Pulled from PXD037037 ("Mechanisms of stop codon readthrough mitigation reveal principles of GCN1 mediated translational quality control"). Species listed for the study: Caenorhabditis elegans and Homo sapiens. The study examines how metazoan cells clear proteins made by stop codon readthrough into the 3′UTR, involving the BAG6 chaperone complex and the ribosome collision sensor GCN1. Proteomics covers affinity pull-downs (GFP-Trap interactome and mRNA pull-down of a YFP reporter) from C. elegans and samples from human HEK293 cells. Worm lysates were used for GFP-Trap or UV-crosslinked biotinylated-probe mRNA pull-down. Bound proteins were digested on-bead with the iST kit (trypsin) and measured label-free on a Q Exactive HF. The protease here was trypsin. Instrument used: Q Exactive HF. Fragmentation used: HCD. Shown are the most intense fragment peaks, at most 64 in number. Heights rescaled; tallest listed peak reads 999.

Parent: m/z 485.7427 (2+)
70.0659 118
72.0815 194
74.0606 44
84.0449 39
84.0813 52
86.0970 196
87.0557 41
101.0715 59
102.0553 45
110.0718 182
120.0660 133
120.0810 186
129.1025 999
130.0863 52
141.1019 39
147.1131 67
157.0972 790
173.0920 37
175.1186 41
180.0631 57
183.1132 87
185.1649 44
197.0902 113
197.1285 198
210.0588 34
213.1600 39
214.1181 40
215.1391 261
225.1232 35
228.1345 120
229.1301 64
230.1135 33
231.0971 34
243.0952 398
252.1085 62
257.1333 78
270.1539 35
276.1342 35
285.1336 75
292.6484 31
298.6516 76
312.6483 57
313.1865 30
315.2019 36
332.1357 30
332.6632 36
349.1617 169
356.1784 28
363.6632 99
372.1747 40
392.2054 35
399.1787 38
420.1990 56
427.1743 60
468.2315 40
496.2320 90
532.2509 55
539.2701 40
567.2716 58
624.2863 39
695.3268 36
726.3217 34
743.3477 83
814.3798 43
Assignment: GVAPNHFQT (fairly confident, 95%)
Modified residues: none; Cleavages seen: 4 of 8; Source protein: Small ribosomal subunit protein eS19 (rps-19, O18650); Taxon: Caenorhabditis elegans; Precursor neutral mass: 969.471 Da
Interpreted peaks: P immonium (70.0659) | V immonium (72.0815) | T immonium (74.0606) | Q-NH3 immonium (84.0449) | N immonium (87.0557) | Q immonium (101.0715) | y1-H2O (102.0553) | H immonium (110.0718) | y1 (120.0660) | F immonium (120.0810) | a2 (129.1025) | b2 (157.0972) | b3 (228.1345) | y2-H2O (230.1135) | y2-NH3 (231.0971) | internal NH (252.1085) | internal FQ (276.1342) | internal HF (285.1336) | internal PNH (349.1617) | y6-NH3++ (363.6632) | y6++ (372.1747) | y7-NH3++ (399.1787) | internal APNH (420.1990) | internal PNHF (496.2320) | y4 (532.2509) | internal PNHFQ (624.2863) | y6-NH3 (726.3217) | y6 (743.3477) | y7 (814.3798)